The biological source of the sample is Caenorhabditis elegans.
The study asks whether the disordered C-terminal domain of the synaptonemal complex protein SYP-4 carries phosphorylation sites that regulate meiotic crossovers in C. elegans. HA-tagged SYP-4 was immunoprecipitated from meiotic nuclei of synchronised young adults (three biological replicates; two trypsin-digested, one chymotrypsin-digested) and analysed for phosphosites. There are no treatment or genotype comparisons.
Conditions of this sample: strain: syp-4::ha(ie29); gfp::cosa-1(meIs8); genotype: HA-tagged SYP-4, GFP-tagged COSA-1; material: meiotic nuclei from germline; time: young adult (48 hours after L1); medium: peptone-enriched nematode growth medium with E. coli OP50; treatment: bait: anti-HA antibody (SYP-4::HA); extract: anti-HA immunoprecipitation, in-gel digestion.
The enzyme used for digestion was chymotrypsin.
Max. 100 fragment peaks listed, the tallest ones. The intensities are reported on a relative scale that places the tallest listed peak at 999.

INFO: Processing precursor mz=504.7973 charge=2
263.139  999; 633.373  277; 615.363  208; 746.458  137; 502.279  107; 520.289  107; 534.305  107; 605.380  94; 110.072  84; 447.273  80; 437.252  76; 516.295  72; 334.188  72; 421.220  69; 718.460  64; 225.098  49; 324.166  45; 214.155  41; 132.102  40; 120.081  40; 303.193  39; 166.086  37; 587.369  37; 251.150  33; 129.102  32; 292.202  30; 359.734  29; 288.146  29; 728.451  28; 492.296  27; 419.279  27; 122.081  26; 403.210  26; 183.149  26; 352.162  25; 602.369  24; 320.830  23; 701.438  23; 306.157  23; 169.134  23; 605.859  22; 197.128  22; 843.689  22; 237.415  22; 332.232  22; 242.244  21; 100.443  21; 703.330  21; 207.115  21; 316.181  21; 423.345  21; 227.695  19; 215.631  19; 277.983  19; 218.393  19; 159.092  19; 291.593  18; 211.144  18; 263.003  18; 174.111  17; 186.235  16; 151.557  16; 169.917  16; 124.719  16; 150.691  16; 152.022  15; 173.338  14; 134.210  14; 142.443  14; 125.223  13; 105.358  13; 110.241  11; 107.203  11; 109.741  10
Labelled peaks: 110.072 -> imm(H) | 120.081 -> imm(F) | 166.086 -> y1+ | 169.134 -> internal PV-CO | 183.149 -> a2+ | 197.128 -> internal PV | 211.144 -> b2+ | 225.098 -> internal HS | 263.139 -> y2+ | 292.202 -> b3-H2O+ | 306.157 -> internal VHS-H2O | 324.166 -> internal VHS | 334.188 -> internal PVH | 419.279 -> a4+ | 421.220 -> internal PVHS | 437.252 -> internal HSVL | 447.273 -> b4+ | 516.295 -> b5-H2O+ | 520.289 -> internal PVHSV | 534.305 -> b5+ | 605.380 -> a6+ | 615.363 -> b6-H2O+ | 633.373 -> b6+ | 718.460 -> a7+ | 728.451 -> b7-H2O+ | 746.458 -> b7+
Candidate: LPVHSVLPF 99%
Chemical formula: C50H77N11O11
Calculated monoisotopic mass: 1007.5804 Da
Explained intensity: 72%
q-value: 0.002
From protein: BIG2 domain-containing protein (npp-12, P91495)
Taxon: Caenorhabditis elegans
Measured neutral mass: 1007.580 Da
Order not fixed by the main ion series: L1-P2, V3-H4